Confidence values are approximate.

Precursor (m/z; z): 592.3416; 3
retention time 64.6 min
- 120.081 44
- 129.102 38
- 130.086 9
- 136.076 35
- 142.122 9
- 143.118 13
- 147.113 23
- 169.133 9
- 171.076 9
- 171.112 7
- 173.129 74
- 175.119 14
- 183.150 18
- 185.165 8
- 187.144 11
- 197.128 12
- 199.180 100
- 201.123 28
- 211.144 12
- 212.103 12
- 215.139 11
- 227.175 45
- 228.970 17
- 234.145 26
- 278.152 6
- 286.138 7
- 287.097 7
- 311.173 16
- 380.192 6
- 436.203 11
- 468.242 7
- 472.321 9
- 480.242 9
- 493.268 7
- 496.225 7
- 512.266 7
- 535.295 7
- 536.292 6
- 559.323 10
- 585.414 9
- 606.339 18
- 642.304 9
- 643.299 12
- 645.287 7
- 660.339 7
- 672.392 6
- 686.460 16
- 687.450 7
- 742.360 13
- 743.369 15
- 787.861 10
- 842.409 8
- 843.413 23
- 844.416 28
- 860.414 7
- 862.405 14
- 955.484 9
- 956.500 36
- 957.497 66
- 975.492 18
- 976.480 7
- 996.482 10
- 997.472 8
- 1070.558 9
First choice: HNIGLAPDTGLTLILAR
Confidence: 0.60
Competing matches: -
Fragment assignments:
- 175.119: y1+
- 472.321: y4+
- 585.414: y5+
- 686.460: y6+
- 535.295: b5+
- 606.339: b6+
- 976.480: b10+
- 480.242: b10-NH3++
- 536.292: b11-H2O++

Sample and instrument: The sample: organism: Metallosphaera javensis; material: whole cells; treatment: none (host monoculture). The protease used was trypsin. Which instrument and fragmentation? Orbitrap Exploris 480 and HCD.